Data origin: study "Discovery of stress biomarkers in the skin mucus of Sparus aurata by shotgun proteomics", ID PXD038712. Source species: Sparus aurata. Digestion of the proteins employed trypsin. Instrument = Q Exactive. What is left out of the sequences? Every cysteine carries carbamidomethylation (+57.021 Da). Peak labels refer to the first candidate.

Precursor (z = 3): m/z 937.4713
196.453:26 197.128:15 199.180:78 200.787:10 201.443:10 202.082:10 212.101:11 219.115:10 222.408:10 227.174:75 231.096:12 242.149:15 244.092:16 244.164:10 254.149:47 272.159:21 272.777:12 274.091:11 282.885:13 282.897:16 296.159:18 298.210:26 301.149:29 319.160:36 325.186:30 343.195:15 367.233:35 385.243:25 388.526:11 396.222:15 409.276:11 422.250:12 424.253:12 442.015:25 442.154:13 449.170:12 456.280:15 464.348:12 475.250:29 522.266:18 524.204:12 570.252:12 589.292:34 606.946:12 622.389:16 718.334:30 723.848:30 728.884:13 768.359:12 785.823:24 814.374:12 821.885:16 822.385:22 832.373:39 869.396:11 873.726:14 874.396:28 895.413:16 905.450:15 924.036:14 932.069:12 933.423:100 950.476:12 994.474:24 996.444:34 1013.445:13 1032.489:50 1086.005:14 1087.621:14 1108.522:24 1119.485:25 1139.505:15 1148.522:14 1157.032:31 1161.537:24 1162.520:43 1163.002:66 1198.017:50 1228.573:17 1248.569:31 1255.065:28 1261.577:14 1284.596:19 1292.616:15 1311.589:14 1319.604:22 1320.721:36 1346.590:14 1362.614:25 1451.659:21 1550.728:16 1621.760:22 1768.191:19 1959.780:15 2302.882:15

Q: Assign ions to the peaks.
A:
319.160 → y(3)
475.250 → y(5)
589.292 → y(6)
718.334 → y(7)
832.373 → y(8)
933.423 → y(9)
1032.489 → y(10)
1161.537 → y(11)
1248.569 → y(12)
1362.614 → y(13)
1086.005 → y(21)^2
1157.032 → y(23)^2
1292.616 → y(26)^2
227.174 → b(2)
298.210 → b(3)
385.243 → b(4)
1320.721 → b(14)
301.149 → y(3)-18
814.374 → y(8)-18
1148.522 → y(23)-17^2
367.233 → b(4)-18
622.389 → b(7)-18
1087.621 → b(12)-18
199.180 → a(2)
242.149 → int(ALG)
254.149 → int(LAS-18)
272.159 → int(LAS)
343.195 → int(ASLA)

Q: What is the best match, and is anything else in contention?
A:
  LLASLAALGHSASQQNSEVTNENGVGDK | 99%

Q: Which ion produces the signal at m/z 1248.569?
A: m/z 1248.569: y(12), the last 12 residues (SEVTNENGVGDK), charge 1+.

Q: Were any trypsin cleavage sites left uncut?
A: No, none.

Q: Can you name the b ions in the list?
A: b2, b3, b4 and b14.

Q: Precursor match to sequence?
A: Calc. m/z 937.4687, error +2.8 ppm.